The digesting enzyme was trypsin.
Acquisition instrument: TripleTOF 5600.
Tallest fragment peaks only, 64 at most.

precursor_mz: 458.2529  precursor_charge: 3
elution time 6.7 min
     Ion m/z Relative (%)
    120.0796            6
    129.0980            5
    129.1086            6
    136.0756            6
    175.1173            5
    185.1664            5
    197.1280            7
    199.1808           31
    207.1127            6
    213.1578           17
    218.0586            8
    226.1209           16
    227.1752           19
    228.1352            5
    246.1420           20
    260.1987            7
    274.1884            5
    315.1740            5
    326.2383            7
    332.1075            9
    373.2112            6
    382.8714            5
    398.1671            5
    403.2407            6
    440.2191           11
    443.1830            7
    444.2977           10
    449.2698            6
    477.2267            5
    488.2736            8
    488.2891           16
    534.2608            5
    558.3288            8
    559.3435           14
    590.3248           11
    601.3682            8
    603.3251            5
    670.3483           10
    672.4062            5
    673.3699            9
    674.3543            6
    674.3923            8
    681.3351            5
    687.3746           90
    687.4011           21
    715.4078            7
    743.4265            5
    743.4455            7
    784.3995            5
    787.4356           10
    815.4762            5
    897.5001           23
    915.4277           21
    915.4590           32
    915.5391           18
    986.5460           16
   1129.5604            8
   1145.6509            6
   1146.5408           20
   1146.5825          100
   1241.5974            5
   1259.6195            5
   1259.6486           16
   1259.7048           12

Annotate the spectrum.
  175.1173 y1
  199.1808 a2
  227.1752 b2
  590.3248 y5
  670.3483 y6-NH3
  687.3746 y6
  815.4762 y7
  986.5460 y9
  1129.5604 y10-NH3
  1146.5825 y10
  1259.6486 y11

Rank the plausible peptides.
LLC[Carbamidomethyl]GNKPLSNTR
Estimated confidence: 99%
Other contenders: nothing close

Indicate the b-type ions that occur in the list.
b2.

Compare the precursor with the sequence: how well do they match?
Theoretical m/z 458.2504; mass error +5.5 ppm.

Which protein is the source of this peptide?
HSF_DOMAIN domain-containing protein (A0AAF5CVL5), residues 30 to 41; number of other genes with the same peptide: 1.

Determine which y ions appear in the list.
y1, y5, y6, y7, y9, y10 and y11.